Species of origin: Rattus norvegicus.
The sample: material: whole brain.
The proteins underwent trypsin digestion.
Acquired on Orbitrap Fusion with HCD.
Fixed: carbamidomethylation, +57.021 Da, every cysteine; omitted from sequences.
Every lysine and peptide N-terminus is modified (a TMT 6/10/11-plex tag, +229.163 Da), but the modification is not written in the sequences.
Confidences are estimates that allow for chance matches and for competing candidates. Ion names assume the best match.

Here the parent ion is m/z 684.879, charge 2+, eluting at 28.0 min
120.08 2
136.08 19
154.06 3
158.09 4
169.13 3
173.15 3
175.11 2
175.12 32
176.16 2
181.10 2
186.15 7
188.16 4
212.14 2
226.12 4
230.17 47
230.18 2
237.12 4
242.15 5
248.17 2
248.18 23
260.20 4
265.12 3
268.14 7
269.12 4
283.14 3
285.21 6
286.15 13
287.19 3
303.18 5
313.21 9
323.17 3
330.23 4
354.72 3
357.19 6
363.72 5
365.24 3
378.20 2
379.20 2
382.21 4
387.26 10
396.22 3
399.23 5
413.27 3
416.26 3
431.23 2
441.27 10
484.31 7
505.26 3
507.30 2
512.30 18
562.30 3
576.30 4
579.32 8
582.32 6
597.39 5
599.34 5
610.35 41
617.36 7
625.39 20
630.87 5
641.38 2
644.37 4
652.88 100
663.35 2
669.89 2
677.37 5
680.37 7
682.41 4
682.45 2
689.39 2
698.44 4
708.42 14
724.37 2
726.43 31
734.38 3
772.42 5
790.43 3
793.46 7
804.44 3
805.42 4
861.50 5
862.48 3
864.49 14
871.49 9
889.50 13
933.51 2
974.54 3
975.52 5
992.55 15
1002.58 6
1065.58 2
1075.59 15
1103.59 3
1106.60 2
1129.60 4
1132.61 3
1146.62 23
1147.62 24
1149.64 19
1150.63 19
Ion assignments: immonium Y (136.08), y1-NH3 (158.09), y1 (175.12), whole tag (230.17), y2-NH3 (286.15), y2 (303.18), y3-NH3 (399.23), y3 (416.26), b2-CH4SO (441.27), b2 (505.26), b3-CH4SO (512.30), y4-NH3 (562.30), b3 (576.30), y4 (579.32), b4-CH4SO (625.39), parent-CH4SO++ (652.88), y5-NH3 (663.35), y5 (680.37), b4 (689.39), b5-CH4SO (726.43), b5-H2O (772.42), b5 (790.43), y6 (793.46), y7 (864.49), b6-CH4SO (889.50), y8-H2O (974.54), y8-NH3 (975.52), y8 (992.55), b7-CH4SO (1002.58)
Peptide call: M(+15.99)QALTYLQR - high
Molecular formula: C57[13C]4H102N15[15N]O17S; Share of listed intensity explained: 49%; Cleavages seen: 8 of 8; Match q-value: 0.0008; Source protein: Golgi brefeldin A resistant guanine nucleotide exchange factor 1 (Gbf1, F1M8X9); Species: Rattus norvegicus; Measured neutral mass: 1367.743 Da